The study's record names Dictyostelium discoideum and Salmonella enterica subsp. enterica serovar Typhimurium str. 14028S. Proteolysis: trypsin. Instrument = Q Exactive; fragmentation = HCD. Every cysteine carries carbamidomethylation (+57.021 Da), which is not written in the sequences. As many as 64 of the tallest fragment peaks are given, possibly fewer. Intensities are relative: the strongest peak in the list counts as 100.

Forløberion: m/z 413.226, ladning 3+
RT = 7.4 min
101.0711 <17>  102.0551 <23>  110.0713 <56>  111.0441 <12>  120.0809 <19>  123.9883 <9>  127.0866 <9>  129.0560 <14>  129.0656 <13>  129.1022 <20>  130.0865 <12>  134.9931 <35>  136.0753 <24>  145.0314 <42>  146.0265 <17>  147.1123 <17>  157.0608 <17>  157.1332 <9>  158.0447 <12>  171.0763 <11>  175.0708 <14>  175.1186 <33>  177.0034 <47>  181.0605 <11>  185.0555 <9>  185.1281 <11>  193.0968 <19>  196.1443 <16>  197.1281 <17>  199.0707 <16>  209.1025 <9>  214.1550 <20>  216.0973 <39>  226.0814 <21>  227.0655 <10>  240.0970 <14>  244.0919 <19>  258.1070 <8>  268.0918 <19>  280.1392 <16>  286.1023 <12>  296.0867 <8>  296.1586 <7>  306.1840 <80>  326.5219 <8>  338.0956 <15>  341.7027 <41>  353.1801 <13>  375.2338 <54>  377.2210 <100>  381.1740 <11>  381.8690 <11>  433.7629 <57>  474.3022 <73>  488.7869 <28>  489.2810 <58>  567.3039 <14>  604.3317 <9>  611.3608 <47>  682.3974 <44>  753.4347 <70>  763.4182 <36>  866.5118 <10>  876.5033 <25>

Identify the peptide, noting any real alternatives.
NEQIAAHVTVR
Estimated confidence: 99%
Lower-ranked matches: none

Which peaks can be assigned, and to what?
175.1186 (y1), 375.2338 (y3), 474.3022 (y4), 611.3608 (y5), 306.1840 (y5 2+), 682.3974 (y6), 341.7027 (y6 2+), 753.4347 (y7), 377.2210 (y7 2+), 866.5118 (y8), 433.7629 (y8 2+), 244.0919 (b2), 488.7869 (y9-H2O 2+), 489.2810 (y9-NH3 2+), 226.0814 (b2-H2O), 227.0655 (b2-NH3), 216.0973 (a2), 157.1332 (int IA-CO), 185.1281 (int IA), 209.1025 (int AH), 240.0970 (int EQ-H2O), 258.1070 (int EQ), 280.1392 (int AAH), 101.0711 (immonium Q), 102.0551 (immonium E), 110.0713 (immonium H)